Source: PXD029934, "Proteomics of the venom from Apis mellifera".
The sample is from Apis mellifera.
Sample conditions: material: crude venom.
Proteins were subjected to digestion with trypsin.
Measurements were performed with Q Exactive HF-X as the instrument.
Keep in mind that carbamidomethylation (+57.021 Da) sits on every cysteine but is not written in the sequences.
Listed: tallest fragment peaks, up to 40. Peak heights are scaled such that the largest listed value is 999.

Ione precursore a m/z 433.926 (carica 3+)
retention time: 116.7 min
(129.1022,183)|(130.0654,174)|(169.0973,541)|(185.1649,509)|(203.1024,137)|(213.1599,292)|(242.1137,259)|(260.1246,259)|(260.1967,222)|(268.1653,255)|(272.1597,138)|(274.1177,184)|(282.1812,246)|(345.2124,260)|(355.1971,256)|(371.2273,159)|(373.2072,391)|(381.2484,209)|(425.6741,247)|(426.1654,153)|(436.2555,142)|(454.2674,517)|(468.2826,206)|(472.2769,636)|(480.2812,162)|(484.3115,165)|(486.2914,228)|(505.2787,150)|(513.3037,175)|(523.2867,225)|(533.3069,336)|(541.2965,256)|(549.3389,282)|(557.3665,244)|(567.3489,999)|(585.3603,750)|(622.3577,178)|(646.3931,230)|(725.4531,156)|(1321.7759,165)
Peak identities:
373.2072 b4
533.3069 y4
549.3389 y10++
345.2124 a4
242.1137 b3-H2O
260.1246 b3
355.1971 b4-H2O
541.2965 b6
268.1653 internal-GLP
282.1812 internal-LPA
646.3931 y5
523.2867 b6-H2O
260.1967 y2
129.1022 y1-H2O
513.3037 a6
272.1597 internal-TGL
203.1024 b2
Possible sequences:
1. TTGLPALISWIK: very high
Protein's organism: Apis mellifera
Measured neutral mass: 1298.756 Da
Cleavage: one end was not made by the enzyme